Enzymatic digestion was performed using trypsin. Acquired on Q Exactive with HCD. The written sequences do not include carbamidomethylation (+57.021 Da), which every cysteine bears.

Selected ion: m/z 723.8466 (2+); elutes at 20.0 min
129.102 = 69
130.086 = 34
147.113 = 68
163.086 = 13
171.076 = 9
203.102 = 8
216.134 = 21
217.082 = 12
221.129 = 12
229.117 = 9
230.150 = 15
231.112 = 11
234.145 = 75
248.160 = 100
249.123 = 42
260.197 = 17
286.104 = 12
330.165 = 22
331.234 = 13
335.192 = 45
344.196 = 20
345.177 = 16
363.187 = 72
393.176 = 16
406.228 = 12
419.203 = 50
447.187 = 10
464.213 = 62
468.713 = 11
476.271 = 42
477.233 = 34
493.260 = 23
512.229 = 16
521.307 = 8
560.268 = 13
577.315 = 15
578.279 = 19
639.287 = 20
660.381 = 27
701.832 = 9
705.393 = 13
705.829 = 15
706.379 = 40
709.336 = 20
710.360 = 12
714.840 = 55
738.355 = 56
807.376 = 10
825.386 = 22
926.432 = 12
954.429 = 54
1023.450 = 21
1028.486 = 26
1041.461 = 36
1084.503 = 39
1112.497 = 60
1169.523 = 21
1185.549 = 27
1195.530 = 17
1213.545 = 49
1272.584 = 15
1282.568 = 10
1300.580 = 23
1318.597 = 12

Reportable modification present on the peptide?
No, none to report.

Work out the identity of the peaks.
147.11 (y1) | 234.15 (y2) | 335.19 (y3) | 406.23 (y4) | 493.26 (y5) | 709.34 (y7) | 1028.49 (y10) | 419.20 (b3) | 639.29 (b5) | 738.36 (b6) | 825.39 (b7) | 954.43 (b8) | 1041.46 (b9) | 1112.50 (b10) | 1213.55 (b11) | 1300.58 (b12) | 129.10 (y1-H2O) | 130.09 (y1-NH3) | 216.13 (y2-H2O) | 477.23 (y9-H2O²⁺) | 807.38 (b7-H2O) | 468.71 (b8-H2O²⁺) | 1023.45 (b9-H2O) | 512.23 (b9-H2O²⁺) | 1195.53 (b11-H2O) | 1282.57 (b12-H2O) | 710.36 (a6) | 926.43 (a8) | 1084.50 (a10) | 1185.55 (a11) | 1272.58 (a12) | 714.84 (parent-H2O²⁺) | 217.08 (internal SE)

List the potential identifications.
* RFDGYVSESATSK (secure, 99%)

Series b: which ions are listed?
b3, b5, b6, b7, b8, b9, b10, b11 and b12.